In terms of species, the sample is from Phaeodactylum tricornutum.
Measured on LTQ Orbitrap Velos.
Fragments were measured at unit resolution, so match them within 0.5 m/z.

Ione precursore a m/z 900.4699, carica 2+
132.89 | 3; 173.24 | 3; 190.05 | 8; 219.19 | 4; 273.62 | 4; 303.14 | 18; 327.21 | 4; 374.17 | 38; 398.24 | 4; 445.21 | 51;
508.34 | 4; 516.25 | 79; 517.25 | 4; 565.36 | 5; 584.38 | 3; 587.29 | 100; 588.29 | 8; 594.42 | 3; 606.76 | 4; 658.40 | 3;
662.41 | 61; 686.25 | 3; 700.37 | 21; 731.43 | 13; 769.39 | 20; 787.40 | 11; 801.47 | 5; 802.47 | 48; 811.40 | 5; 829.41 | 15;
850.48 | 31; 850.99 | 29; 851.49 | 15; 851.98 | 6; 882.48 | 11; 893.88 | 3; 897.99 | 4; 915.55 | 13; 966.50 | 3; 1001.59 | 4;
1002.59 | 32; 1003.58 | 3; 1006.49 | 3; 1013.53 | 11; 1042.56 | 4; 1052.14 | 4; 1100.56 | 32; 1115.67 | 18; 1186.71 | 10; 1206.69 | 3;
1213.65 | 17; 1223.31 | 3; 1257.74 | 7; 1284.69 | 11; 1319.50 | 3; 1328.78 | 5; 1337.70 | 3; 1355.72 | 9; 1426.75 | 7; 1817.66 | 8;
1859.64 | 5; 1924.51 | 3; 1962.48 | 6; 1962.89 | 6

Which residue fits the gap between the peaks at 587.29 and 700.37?
The gap comes to 113.08. The residue that fits is leucine or isoleucine (L/I), residue mass 113.08.

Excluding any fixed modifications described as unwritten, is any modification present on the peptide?
Yes, record an iTRAQ 8-plex tag on the N-terminus, phosphorylation on S1 and an iTRAQ 8-plex tag on K10.

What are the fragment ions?
y6 (1013.53), y7 +S (1100.56), y8 +I (1213.65), y9 +D (1328.78), b2 +(+304.21)-S(+79.97)D (587.29), b3 +I (700.37), b4 +S (787.40), b7 +LQS (1115.67), b4-H2O (769.39), b5-H3PO4 (802.47), b5-H2O or y5-H2O (882.48), b2 iso1 (588.29)

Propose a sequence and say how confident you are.
(+304.21)-S(+79.97)DISLQSSFK(+304.21)
How sure: very strong, 99%

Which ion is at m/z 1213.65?
At m/z 1213.65: y8, corresponding to the last 8 residues (ISLQSSFK), charge 1+.

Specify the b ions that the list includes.
b2, b3, b4 and b7.

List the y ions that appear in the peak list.
y6, y7, y8 and y9.